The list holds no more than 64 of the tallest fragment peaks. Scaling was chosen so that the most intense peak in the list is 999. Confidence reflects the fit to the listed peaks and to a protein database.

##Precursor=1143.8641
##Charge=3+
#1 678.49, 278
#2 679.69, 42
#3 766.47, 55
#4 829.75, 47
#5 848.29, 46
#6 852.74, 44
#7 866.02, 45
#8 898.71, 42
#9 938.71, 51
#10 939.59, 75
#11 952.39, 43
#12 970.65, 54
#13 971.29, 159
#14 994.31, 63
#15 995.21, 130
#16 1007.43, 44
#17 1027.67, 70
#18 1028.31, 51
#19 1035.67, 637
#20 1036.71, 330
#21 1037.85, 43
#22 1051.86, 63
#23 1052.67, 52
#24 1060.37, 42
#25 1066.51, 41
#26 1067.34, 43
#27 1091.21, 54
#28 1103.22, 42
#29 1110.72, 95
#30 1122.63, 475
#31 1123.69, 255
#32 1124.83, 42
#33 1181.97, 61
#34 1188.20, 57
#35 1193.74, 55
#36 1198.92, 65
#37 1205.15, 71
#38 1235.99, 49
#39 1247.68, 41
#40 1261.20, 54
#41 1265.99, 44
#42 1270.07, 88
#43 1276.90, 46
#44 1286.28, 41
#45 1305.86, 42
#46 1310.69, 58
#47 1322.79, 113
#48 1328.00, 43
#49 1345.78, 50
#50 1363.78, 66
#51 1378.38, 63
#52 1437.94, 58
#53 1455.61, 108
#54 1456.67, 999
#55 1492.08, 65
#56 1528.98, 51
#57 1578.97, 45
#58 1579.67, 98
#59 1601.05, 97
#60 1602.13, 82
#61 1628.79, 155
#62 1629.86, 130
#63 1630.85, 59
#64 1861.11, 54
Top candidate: SFDVAPC(cam)DEHGSDLVTVYDSLSPMEPHAVVR
ID confidence: very high, 99%
Mods: carbamidomethylation on C7
Chemical formula: C148H225N39O51S2
Error: +1.5 ppm
Cleavages seen: 11 of 30
Source protein: Suppressor of tumorigenicity 14 protein homolog (St14, P56677)
Location: 262-292
Organism: Mus musculus
Measured neutral mass: 3428.570 Da
Stretches of unproven order: S1-A5, P6-D8, H10-T16, S20-L21, P23-E25, P26-V29, V30-R31
Peak assignments:
- 678.49: y6
- 866.02: b16²⁺
- 1035.67: y9
- 1036.71: y9+i
- 1122.63: y10
- 1123.69: y10+i
- 1205.15: y22²⁺
- 1270.07: y23²⁺
- 1322.79: y12
- 1437.94: y13
- 1455.61: y26²⁺
- 1578.97: b29²⁺
- 1601.05: y14
- 1602.13: y14+i

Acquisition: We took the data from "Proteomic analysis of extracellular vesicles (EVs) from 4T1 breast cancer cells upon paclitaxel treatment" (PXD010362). Sampled organism(s): Mus musculus. The sample: strain: 4T1; material: extracellular vesicles; treatment: paclitaxel; time: 72 h; medium: EV-depleted medium with 5% FBS. The peptides were measured on LTQ Orbitrap Elite. The fragment scans are low resolution (about ±0.5 m/z).